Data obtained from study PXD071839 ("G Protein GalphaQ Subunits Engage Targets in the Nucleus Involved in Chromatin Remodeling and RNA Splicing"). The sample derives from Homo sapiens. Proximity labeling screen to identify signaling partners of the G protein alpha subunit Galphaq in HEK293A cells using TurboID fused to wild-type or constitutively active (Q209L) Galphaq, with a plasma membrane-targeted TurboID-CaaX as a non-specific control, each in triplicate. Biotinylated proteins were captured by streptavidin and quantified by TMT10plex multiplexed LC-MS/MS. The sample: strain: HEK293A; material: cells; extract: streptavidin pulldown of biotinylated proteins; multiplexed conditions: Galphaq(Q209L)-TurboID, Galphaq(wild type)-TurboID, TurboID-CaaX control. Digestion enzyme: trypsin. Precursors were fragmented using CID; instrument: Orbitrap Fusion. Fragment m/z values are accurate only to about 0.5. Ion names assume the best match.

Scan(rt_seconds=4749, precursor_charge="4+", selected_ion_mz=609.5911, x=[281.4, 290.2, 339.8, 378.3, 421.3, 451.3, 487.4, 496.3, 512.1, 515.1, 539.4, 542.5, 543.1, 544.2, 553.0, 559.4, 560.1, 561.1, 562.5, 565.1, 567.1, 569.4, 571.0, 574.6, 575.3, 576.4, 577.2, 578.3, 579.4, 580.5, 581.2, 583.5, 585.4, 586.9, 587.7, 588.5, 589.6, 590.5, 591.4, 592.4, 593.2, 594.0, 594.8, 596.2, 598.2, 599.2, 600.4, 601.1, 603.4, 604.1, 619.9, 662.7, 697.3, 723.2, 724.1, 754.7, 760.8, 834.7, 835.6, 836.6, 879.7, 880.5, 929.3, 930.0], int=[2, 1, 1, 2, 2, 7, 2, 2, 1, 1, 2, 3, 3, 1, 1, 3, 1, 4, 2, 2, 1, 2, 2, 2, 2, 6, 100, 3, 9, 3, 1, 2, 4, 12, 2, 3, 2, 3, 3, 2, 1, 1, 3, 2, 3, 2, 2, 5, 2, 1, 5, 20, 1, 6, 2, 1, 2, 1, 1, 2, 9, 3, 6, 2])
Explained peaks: b15^3 = 662.7 | b13^3 = 586.9 | b13^2 = 879.7 | y2 = 579.4 | y1 = 451.3 | b10^2 = 723.2 | b14^2 = 929.3 | y8^2 = 588.5
Rank 1: (+304.21)-RRPSDENTIAPSEVQK(+304.21) (0.98)
Formula: C91[13C]14H177N27[15N]4O34
Precursor error: -3.0 ppm
Share of listed intensity explained: 25%
Bond coverage: 5 of 15
Protein: Liprin-beta-1 (PPFIBP1, Q86W92)
Organism: Homo sapiens
Residues the ladder does not order: R1-T8, I9-A10, P11-E13